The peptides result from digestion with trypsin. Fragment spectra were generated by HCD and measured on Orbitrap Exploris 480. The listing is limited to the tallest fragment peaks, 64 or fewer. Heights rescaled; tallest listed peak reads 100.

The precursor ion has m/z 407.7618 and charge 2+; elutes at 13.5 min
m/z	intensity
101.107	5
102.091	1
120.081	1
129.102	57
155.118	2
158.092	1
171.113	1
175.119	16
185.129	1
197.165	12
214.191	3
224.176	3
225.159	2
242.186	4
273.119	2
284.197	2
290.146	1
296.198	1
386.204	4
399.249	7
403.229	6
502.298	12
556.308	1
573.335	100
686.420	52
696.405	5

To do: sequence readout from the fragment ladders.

The precursor, m/z 407.7618 with charge state 2+, has neutral mass 813.509 Da.

y series from the C-terminal end, starting value H2O + H+ (19.018):
y1 175.119: +156.101 = R
y2 290.146: +115.027 = D
y3 403.229: +113.083 = L/I
y4 502.298: +99.069 = V
y5 573.335: +71.037 = A
y6 686.420: +113.085 = L/I
Taking the last y ion from MH+ leaves 128.10 = K

Match: KIAVLDR, calculated mass 813.507 Da. The mass differences alone cannot distinguish L from I.

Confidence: secure, 99%
Fragment annotation:
175.119,y1+
290.146,y2+
403.229,y3+
502.298,y4+
573.335,y5+
686.420,y6+
242.186,b2+
158.092,y1-NH3+
273.119,y2-NH3+
386.204,y3-NH3+
556.308,y5-NH3+
224.176,b2-H2O+
225.159,b2-NH3+
296.198,b3-NH3+
101.107,a1+
214.191,a2+
399.249,prec-NH3++
171.113,internal AV
185.129,internal IA
284.197,internal IAV